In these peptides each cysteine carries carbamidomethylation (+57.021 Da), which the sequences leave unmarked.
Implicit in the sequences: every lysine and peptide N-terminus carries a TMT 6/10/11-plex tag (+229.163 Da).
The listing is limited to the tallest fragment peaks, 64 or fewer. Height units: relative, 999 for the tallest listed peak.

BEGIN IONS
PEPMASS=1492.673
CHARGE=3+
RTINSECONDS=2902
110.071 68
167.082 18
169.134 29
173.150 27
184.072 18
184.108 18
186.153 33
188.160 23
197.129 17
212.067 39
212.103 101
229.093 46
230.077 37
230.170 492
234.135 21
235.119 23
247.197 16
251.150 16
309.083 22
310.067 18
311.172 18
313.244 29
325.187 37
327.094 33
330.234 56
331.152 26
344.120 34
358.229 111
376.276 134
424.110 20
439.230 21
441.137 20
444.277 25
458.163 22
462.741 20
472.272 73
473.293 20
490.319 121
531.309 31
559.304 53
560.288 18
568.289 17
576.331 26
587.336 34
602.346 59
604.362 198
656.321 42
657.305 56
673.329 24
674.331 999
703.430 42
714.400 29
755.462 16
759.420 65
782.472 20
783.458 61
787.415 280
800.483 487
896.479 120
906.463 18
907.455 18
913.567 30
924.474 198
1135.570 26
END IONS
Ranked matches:
1. QNSDIHPNINNDNNDNNENNDNNENNDNNIPVNNK 90%
Intensity explained: 89%
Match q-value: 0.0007
Source protein: MSP7-like protein (PF3D7_1334500, Q8IDY3)
Residues: 337-371
Species: Plasmodium falciparum
Observed mass: 4474.997 Da
Ion assignments: 674.331: b4 | 230.170: tag ion | 800.483: y5 | 787.415: b5 | 604.362: y3 | 924.474: b6 | 376.276: y1 | 490.319: y2 | 896.479: a6 | 358.229: b1 | 212.103: int PN | 472.272: b2 | 110.071: Imm-H | 759.420: a5 | 783.458: y5-NH3 | 330.234: a1 | 657.305: b4-NH3 | 559.304: b3 | 229.093: int NN | 703.430: y4 | 656.321: b4-H2O | 230.077: int ND | 325.187: int PNI | 587.336: y3-NH3 | 344.120: int NND | 531.309: a3 | 913.567: y6 | 169.134: int PV-CO | 1135.570: b8 | 444.277: a2 | 235.119: int HP | 458.163: int NNDN | 439.230: int PNIN | 473.293: y2-NH3 | 462.741: b6++ | 311.172: int PVN | 184.108: int PN-CO | 906.463: b6-H2O | 907.455: b6-NH3 | 197.129: int PV | 568.289: b8++ | 251.150: int IH

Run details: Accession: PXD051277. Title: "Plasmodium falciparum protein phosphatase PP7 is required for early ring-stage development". The sample is from Plasmodium falciparum 3D7. Experimental condition: strain: 3D7 DiCre PP7-HA:loxP; material: schizonts (saponin-lysed parasite pellet); medium: RPMI 1640 with Albumax II in human erythrocytes; extract: SMOAC phosphopeptide enrichment, basic reversed-phase fractionation; tmt channels: vehicle (DMSO) vs rapamycin-induced PP7 disruption, 5 each; fraction: fraction 4. Peptides were produced with trypsin as the protease. Data were collected with HCD fragmentation on Orbitrap Eclipse.